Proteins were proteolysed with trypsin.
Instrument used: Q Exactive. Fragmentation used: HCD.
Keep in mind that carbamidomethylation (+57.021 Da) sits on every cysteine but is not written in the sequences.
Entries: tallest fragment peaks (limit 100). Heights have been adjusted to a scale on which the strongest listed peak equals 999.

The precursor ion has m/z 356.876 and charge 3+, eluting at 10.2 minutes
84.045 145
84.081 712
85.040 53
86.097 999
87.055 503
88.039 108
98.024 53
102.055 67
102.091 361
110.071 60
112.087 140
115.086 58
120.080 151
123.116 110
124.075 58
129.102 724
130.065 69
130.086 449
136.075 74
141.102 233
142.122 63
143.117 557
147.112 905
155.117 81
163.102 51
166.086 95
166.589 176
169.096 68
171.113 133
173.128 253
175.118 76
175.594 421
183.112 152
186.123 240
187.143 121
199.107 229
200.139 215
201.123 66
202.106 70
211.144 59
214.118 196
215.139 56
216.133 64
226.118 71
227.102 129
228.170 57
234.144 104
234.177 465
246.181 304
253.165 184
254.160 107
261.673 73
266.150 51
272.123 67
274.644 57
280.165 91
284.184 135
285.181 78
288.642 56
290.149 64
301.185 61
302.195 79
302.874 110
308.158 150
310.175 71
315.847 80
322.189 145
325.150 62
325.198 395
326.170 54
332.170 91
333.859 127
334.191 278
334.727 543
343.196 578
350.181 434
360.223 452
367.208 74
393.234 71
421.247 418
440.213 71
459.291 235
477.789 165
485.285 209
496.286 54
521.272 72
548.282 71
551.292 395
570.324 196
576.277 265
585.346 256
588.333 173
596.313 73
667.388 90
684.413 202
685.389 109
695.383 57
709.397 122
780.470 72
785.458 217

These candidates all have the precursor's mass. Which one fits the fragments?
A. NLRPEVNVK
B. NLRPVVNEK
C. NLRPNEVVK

A: NLRPEVNVK. Count the b and y ions that match: 10 for A, 6 for B and 8 for C.

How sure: 0.99
Fragment assignments:
| m/z | ion |
|---|---|
| 86.097 | L/I immonium |
| 147.112 | y1+ |
| 129.102 | y1-H2O+ |
| 84.081 | K-NH3 immonium |
| 343.196 | y6++ |
| 87.055 | a1+ |
| 360.223 | y3+ |
| 130.086 | y1-NH3+ |
| 421.247 | y7++ |
| 246.181 | y2+ |
| 334.191 | y6-H2O++ |
| 459.291 | y4+ |
| 200.139 | a2+ |
| 570.324 | y5-H2O+ |
| 588.333 | y5+ |
| 477.789 | y8++ |
| 308.158 | internal-PEV-H2O |
| 84.045 | E-H2O immonium |
| 112.087 | R-NH3 immonium |
| 709.397 | b6+ |
| 685.389 | y6+ |
| 367.208 | b3-NH3+ |
| 440.213 | internal-PEVN |
| 102.055 | E immonium |
| 228.170 | y2-H2O+ |
| 496.286 | internal-LRPE |
| 326.170 | internal-PEV |
Looks chimeric with: AVITVQRPGK (3+), giving b2+ 171.113, y3+ 301.185, y5+ 585.346, y6+ 684.413, y7+ 785.458